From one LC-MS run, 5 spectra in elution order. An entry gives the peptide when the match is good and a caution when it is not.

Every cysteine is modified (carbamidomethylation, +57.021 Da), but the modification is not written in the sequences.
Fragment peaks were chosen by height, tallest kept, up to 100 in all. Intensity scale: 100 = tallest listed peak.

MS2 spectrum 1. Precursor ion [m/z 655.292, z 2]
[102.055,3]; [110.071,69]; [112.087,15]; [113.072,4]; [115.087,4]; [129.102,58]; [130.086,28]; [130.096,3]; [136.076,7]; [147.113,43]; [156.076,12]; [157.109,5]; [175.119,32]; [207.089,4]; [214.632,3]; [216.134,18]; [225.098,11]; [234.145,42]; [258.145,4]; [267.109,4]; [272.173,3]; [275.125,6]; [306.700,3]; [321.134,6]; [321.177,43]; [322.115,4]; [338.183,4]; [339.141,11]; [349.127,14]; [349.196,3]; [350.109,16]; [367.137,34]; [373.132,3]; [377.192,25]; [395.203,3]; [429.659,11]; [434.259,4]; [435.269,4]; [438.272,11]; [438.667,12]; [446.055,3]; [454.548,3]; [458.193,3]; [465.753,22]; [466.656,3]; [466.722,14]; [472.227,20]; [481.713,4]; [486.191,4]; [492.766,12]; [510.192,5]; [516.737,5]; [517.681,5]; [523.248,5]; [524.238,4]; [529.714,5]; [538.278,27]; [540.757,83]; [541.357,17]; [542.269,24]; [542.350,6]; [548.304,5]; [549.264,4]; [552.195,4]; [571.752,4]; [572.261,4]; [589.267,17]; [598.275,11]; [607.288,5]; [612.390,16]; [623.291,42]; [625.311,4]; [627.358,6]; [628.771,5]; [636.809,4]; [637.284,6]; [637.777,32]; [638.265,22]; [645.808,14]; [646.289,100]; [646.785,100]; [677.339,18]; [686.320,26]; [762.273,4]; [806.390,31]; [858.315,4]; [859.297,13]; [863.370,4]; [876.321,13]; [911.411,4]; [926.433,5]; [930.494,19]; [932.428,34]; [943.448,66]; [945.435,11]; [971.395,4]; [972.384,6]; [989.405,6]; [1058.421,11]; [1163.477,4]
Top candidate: NN(+0.98)HHEENISSK
Certainty: more likely than not, 80%
Other candidates: N(+0.98)NHHEENISSK (less likely, 15%)
Organism: Homo sapiens
Peaks accounted for under the best match: 147.113 [y1] | 234.145 [y2] | 321.177 [y3] | 434.259 [y4] | 548.304 [y5] | 677.339 [y6] | 806.390 [y7] | 943.448 [y8] | 472.227 [y8^2] | 540.757 [y9^2] | 598.275 [y10^2] | 367.137 [b3] | 762.273 [b6] | 876.321 [b7] | 438.667 [b7^2] | 989.405 [b8] | 1163.477 [b10] | 129.102 [y1-18] | 130.086 [y1-17] | 216.134 [y2-18] | 589.267 [y10-18^2] | 349.127 [b3-18] | 350.109 [b3-17] | 373.132 [b6-17^2] | 858.315 [b7-18] | 859.297 [b7-17] | 429.659 [b7-18^2] | 971.395 [b8-18] | 972.384 [b8-17] | 1058.421 [b9-18] | 529.714 [b9-18^2] | 339.141 [a3] | 646.289 [prec-18^2] | 646.785 [prec-17^2] | 267.109 [int HE] | 275.125 [int HH] | 510.192 [int HEEN] | 102.055 [immonium E] | 110.071 [immonium H]

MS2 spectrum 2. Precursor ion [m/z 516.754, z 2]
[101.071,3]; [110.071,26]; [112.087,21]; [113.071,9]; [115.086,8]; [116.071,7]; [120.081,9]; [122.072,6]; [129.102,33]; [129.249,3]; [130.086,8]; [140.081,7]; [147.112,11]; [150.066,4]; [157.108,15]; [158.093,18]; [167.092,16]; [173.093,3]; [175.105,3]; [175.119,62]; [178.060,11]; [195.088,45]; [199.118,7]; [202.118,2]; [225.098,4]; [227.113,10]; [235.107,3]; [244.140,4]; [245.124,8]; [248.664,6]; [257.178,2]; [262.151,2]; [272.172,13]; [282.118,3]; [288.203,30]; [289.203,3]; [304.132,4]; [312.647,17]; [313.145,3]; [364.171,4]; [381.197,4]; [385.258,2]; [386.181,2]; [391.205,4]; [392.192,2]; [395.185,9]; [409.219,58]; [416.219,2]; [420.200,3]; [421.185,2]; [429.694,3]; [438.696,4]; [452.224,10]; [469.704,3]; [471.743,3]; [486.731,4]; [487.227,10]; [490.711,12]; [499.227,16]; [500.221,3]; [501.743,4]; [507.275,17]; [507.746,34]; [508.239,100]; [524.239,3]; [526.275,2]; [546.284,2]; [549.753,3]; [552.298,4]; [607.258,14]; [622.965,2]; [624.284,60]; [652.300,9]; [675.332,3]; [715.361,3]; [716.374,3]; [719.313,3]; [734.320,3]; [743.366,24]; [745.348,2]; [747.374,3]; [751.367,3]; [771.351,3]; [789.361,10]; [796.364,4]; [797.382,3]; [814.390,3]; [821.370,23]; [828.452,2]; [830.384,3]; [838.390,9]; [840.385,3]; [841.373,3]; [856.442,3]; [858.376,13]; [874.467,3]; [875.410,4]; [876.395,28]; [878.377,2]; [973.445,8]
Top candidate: RSHQDFSR
Certainty: almost certain, 99%
Modifications: none; Calculated mass: 1031.4897 Da; Organism: Homo sapiens; Residues whose order the peaks leave open: none
Peaks accounted for: 175.119 [y1] | 262.151 [y2] | 409.219 [y3] | 524.239 [y4] | 652.300 [y5] | 789.361 [y6] | 395.185 [y6^2] | 876.395 [y7] | 438.696 [y7^2] | 244.140 [b2] | 381.197 [b3] | 624.284 [b5] | 312.647 [b5^2] | 771.351 [b6] | 386.181 [b6^2] | 858.376 [b7] | 429.694 [b7^2] | 157.108 [y1-18] | 158.093 [y1-17] | 245.124 [y2-17] | 391.205 [y3-18] | 392.192 [y3-17] | 227.113 [b2-17] | 364.171 [b3-17] | 607.258 [b5-17] | 304.132 [b5-17^2] | 840.385 [b7-18] | 421.185 [b7-17^2] | 830.384 [a7] | 507.746 [prec-18^2] | 508.239 [prec-17^2] | 225.098 [int SH] | 235.107 [int FS] | 101.071 [immonium Q] | 110.071 [immonium H] | 112.087 [immonium R-17] | 120.081 [immonium F]

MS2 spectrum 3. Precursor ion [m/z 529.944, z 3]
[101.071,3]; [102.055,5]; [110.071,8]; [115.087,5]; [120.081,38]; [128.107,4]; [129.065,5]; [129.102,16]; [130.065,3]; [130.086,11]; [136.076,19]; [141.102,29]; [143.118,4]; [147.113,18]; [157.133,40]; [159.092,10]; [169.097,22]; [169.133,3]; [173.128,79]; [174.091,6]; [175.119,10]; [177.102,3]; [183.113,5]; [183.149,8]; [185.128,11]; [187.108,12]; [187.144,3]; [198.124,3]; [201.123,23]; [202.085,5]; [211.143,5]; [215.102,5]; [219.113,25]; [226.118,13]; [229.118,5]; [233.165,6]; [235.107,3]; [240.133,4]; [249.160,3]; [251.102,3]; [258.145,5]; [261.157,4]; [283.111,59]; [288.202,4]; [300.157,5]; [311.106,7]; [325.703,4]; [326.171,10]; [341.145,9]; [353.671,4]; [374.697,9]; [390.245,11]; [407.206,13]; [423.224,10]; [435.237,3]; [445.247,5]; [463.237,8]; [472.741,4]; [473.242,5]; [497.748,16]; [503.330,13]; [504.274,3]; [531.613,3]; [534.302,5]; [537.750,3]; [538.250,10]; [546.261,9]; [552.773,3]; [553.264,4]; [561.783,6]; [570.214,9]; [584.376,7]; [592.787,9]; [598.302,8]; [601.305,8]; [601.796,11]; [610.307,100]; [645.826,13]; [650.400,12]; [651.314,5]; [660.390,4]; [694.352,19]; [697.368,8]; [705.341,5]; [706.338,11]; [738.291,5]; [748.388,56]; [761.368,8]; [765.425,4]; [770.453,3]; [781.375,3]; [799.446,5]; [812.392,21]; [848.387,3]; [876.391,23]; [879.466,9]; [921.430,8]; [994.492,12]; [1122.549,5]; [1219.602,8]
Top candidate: SLPAPQDNDFLSRK
Certainty: almost certain, 99%
Modifications: none; Calculated mass: 1586.8053 Da; Organism: Homo sapiens; Residues whose order the peaks leave open: S1-L2, S12-R13
Peaks accounted for: 147.113 [y1] | 390.245 [y3] | 503.330 [y4] | 650.400 [y5] | 325.703 [y5^2] | 765.425 [y6] | 879.466 [y7] | 994.492 [y8] | 497.748 [y8^2] | 1122.549 [y9] | 561.783 [y9^2] | 1219.602 [y10] | 610.307 [y10^2] | 645.826 [y11^2] | 694.352 [y12^2] | 463.237 [y12^3] | 201.123 [b2] | 129.102 [y1-18] | 130.086 [y1-17] | 552.773 [y9-18^2] | 553.264 [y9-17^2] | 601.305 [y10-18^2] | 601.796 [y10-17^2] | 183.113 [b2-18] | 173.128 [a2] | 141.102 [int PA-28] | 169.097 [int PA] | 183.149 [int LP-28] | 198.124 [int PQ-28] | 211.143 [int LP] | 226.118 [int PQ] | 233.165 [int FL-28] | 261.157 [int FL] | 341.145 [int PQD] | 570.214 [int PQDND] | 101.071 [immonium Q] | 120.081 [immonium F]

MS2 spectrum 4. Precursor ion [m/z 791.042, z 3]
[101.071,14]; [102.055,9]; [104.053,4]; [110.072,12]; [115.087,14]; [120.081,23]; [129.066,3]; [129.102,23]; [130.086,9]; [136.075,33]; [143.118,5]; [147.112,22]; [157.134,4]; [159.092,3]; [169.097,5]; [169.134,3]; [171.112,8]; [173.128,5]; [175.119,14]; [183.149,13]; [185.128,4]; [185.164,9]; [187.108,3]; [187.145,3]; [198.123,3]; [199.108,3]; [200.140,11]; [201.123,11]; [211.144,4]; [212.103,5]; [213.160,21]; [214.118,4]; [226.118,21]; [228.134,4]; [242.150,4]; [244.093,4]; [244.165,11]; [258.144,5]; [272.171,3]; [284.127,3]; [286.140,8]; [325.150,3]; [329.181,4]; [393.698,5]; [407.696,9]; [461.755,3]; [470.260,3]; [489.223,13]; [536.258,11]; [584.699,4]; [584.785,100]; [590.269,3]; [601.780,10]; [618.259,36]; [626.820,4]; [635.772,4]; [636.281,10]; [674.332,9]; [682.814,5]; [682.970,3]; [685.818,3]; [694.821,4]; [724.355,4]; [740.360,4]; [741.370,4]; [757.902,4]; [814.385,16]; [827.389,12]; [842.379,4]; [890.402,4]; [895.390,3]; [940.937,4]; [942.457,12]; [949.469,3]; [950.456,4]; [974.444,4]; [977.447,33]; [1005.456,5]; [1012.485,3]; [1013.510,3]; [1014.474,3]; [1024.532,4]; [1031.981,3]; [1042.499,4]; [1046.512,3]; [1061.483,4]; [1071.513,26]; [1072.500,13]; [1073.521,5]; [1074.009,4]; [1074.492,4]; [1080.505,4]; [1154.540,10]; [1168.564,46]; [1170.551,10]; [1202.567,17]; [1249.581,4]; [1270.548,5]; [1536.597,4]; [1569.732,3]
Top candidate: DVHHEPVYPQPPFSYSDLSR with an M+1 precursor
Certainty: highly likely, 90%
Modifications: none; Calculated mass: 2369.1077 Da; Organism: Homo sapiens; Residues whose order the peaks leave open: D1-H4, P6-V7, Y15-S16, D17-S19
Peaks accounted for: 175.119 [y1] | 740.360 [y6] | 827.389 [y7] | 974.444 [y8] | 1071.513 [y9] | 536.258 [y9^2] | 1168.564 [y10] | 584.785 [y10^2] | 489.223 [b4] | 618.259 [b5] | 814.385 [b7] | 407.696 [b7^2] | 977.447 [b8] | 1074.492 [b9] | 1202.567 [b10] | 601.780 [b10^2] | 940.937 [b16^2] | 187.108 [a2] | 590.269 [a5] | 1046.512 [a9] | 173.128 [int LS-28] | 198.123 [int PQ-28] | 201.123 [int LS] | 226.118 [int PQ] | 101.071 [immonium Q] | 102.055 [immonium E] | 110.072 [immonium H] | 120.081 [immonium F] | 136.075 [immonium Y] | 741.370 [y6 13C]

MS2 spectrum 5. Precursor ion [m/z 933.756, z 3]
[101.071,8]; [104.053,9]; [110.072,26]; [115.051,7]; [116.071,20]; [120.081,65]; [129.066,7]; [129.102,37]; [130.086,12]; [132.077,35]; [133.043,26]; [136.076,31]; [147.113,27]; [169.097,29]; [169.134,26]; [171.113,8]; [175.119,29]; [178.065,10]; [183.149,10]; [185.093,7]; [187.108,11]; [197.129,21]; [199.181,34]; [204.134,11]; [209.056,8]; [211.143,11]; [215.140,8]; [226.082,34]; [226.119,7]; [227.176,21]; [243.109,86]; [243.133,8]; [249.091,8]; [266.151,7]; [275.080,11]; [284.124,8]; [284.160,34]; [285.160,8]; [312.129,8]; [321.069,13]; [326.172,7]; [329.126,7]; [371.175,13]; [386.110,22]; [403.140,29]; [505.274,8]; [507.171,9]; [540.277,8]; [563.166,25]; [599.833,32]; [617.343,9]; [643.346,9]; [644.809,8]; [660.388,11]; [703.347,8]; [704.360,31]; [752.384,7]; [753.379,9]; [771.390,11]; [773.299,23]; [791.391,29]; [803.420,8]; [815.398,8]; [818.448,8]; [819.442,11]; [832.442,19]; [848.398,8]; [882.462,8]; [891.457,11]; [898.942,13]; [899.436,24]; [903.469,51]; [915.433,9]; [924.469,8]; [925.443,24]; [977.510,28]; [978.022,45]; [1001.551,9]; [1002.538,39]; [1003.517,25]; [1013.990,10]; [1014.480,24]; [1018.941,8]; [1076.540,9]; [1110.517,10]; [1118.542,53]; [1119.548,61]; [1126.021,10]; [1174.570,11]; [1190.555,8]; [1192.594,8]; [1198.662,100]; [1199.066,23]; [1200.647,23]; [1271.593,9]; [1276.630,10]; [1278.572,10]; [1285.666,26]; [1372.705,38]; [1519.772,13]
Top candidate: NQCCPICNMTFSSPVVAQSHYLGK with an M+1 precursor
Certainty: highly likely, 90%
Modifications: only the fixed ones; Calculated mass: 2797.2444 Da; Organism: Homo sapiens; Residues whose order the peaks leave open: N1-Q2, P5-I6, C7-T10, P14-V15, H20-L22
Peaks accounted for: 147.113 [y1] | 204.134 [y2] | 617.343 [y5] | 704.360 [y6] | 832.442 [y7] | 903.469 [y8] | 1002.538 [y9] | 1198.662 [y11] | 599.833 [y11^2] | 1285.666 [y12] | 643.346 [y12^2] | 1372.705 [y13] | 1519.772 [y14] | 1118.542 [y20^2] | 1278.572 [y22^2] | 243.109 [b2] | 403.140 [b3] | 563.166 [b4] | 773.299 [b6] | 129.102 [y1-18] | 130.086 [y1-17] | 187.108 [y2-17] | 815.398 [y7-17] | 924.469 [y17-18^2] | 226.082 [b2-17] | 386.110 [b3-17] | 169.134 [int PV-28] | 171.113 [int VA] | 183.149 [int PI-28] | 185.093 [int SP] | 197.129 [int PV] | 211.143 [int PI] | 266.151 [int SPV-18] | 275.080 [int CN] | 284.160 [int SPV] | 321.069 [int CC] | 371.175 [int CPI] | 507.171 [int CNMT] | 101.071 [immonium Q] | 104.053 [immonium M] | 110.072 [immonium H] | 120.081 [immonium F] | 133.043 [immonium C(cam)] | 136.076 [immonium Y]

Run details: The biological material was derived from Homo sapiens. Recorded for this sample: material: cell line; strain: DOV13. The proteins had been digested by trypsin. Fragmentation = HCD.